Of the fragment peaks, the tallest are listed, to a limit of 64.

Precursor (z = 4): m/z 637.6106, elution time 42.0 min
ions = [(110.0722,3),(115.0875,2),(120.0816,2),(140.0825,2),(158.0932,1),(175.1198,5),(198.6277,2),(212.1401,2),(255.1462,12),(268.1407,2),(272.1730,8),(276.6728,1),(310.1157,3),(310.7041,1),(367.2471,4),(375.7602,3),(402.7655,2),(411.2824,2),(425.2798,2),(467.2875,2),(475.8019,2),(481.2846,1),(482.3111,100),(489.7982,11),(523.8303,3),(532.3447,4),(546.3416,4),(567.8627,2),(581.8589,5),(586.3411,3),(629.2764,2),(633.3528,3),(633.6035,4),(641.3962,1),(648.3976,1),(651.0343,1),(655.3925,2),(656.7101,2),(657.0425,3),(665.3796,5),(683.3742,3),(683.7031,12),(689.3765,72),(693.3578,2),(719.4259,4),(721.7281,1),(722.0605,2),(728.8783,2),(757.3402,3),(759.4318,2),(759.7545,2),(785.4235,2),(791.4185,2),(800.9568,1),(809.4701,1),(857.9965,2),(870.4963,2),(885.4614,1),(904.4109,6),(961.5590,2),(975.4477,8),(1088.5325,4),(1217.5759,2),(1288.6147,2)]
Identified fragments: 175.1198: y1 +R, 272.1730: y2 +P, 482.3111: y4 +PI, 791.4185: y7 +HGD, 693.3578: y11^2, 728.8783: y12^2 +A, 785.4235: y13^2 +I, 885.4614: y15^2 +AE, 268.1407: b2 +[-17.0265]-QR, 276.6728: b4^2 +RK, 425.2798: b7^2 +LIA, 489.7982: b8^2 +E, 546.3416: b9^2 +I, 581.8589: b10^2 +A, 655.3925: b11^2 +F, 719.4259: b12^2 +Q, 800.9568: b13^2 +Y, 586.3411: b14^3 +R, 651.0343: b16^3 +HG, 689.3765: b17^3 +D, 721.7281: b18^3 +P, 158.0932: y1-NH3, 255.1462: y2-NH3, 367.2471: y3-H2O, 648.3976: b5-NH3, 961.5590: b8-NH3, 481.2846: b8-NH3^2, 870.4963: b14-NH3^2, 633.3528: p-NH3^4, 310.1157: internal-HGD, 110.0722: imm(H), 120.0816: imm(F), 633.6035: p-NH3^4 13C, 722.0605: b18^3 13C
Putative peptide: [-17.0265]-QRRKLIAEIAFQYRHGDPIPR
Confidence: 0.99
Mods: cyclisation to pyroglutamate on the N-terminus
Molecular formula: C115H183N37O29
Mass error: +5.9 ppm
Matched intensity: 76%
Protein match: Tyrosine 3-monooxygenase (TH, P07101)
Observed mass: 2546.413 Da
Order not fixed by the main ion series: Q1-R2, R3-K4, H15-G16

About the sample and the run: The sample under study is from Homo sapiens. The proteins underwent trypsin digestion. The method of fragmentation was HCD.